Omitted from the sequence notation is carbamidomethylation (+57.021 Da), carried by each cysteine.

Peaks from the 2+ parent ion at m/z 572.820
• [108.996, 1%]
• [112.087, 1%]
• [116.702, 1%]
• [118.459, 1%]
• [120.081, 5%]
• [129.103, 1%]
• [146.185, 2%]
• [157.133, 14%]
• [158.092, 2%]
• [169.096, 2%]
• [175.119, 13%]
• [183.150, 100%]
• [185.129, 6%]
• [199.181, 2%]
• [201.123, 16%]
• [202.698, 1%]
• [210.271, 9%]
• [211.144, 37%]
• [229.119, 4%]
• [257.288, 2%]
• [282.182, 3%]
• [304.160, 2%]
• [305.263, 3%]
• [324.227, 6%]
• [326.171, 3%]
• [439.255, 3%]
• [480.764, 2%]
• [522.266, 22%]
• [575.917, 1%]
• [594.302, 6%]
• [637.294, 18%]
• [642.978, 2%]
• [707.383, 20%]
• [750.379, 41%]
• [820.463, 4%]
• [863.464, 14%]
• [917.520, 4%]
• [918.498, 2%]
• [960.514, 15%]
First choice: LAPILDAFER (high, 99%)
PTMs: none
Elemental formula: C53H85N13O15
Explained intensity: 42%
Bond coverage: 7 of 9
Protein match: ATP phosphoribosyltransferase (hisG, Q0K686)
Observed mass: 1143.625 Da
Stretches of unproven order: L1-A2, A7-F8
Explained peaks: 112.087 imm. R-NH3; 120.081 imm. F; 157.133 a2; 158.092 y1-NH3; 175.119 y1; 185.129 b2; 282.182 b3; 304.160 y2; 324.227 int. PIL; 439.255 int. PILD; 480.764 y8 2+; 522.266 y4; 637.294 y5; 750.379 y6; 863.464 y7; 960.514 y8

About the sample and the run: The sample was obtained from Cupriavidus necator H16. Experimental condition: strain: Re2058/pCB113 (derived from H16); material: promoter pull-down eluate from crude protein extract; medium: mineral salts medium with canola oil and urea; treatment: promoter DNA pull-down. enzyme=trypsin. Spectra from Q Exactive HF. The software merged each recognised isotope cluster into one peak at charge 1.